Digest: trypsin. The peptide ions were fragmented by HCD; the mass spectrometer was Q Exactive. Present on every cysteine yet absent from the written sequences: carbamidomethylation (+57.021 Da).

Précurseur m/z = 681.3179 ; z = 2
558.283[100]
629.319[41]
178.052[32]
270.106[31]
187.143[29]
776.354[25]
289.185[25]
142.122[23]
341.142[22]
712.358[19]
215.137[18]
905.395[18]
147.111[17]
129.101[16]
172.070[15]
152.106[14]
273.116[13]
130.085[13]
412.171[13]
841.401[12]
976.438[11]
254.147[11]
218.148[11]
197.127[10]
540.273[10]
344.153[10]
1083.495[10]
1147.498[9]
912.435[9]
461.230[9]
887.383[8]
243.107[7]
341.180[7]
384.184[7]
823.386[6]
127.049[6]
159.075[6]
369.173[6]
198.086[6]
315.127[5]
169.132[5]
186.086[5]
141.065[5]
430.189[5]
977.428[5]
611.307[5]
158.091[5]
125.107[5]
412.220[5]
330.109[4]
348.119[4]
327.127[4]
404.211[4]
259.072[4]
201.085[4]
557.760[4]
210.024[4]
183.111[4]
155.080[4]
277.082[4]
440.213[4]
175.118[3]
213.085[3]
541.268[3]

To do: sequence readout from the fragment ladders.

Since the precursor at m/z 681.3179 has charge 2+, its neutral mass is 1360.621 Da.

Stepping through the y ions from the C-terminus, beginning from water plus a proton (19.018):
y1 147.111: +128.093 = K
y2 218.148: +71.037 = A
y3 289.185: +71.037 = A
y4 404.211: +115.026 = D
y5 461.230: +57.019 = G
y6 558.283: +97.053 = P
y7 629.319: +71.036 = A
y8 776.354: +147.035 = M(+15.99)
y9 905.395: +129.041 = E
y10 976.438: +71.043 = A
y12 1147.498: +171.060 = a gap that fits G + N (order open)
How far from the last y ion to MH+? 214.13 = a gap that fits L/I + T (order open)

Putting the steps together: <214.13><171.060>AEM[Oxidation]APGDAAK. This is not a full sequence.

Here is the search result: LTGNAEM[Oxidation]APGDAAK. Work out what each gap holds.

LT accounts for the 214.13 gap (calc. 214.132).
GN accounts for the 171.060 gap (calc. 171.064).
Whole peptide: calculated 1360.629 Da, measured 1360.621.

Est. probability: 99%
Marked peaks: 558.28 y6, 629.32 y7, 270.11 int(PGD), 187.14 a2, 776.35 y8, 289.19 y3, 341.14 int(APGD), 712.36 y8-CH4SO, 215.14 b2, 905.40 y9, 147.11 y1, 129.10 y1-H2O, 172.07 int(GN), 273.12 int(TGN), 130.09 y1-NH3, 841.40 y9-CH4SO, 976.44 y10, 254.15 b3-H2O, 218.15 y2, 197.13 b2-H2O, 540.27 y6-H2O, 344.15 int(TGNA), 1083.50 y12-CH4SO, 1147.50 y12, 912.44 y10-CH4SO, 461.23 y5, 887.38 y9-H2O, 243.11 int(GNA), 159.08 int(TG), 369.17 b4-NH3, 315.13 int(NAE), 186.09 int(NA), 141.07 int(TG-H2O), 611.31 y7-H2O, 158.09 int(NA-CO), 330.11 int(AEM[Oxidation]-H2O), 348.12 int(AEM[Oxidation]), 404.21 y4, 259.07 int(EM[Oxidation]-H2O), 201.09 int(AE), 155.08 int(PG), 277.08 int(EM[Oxidation]), 440.21 b5-NH3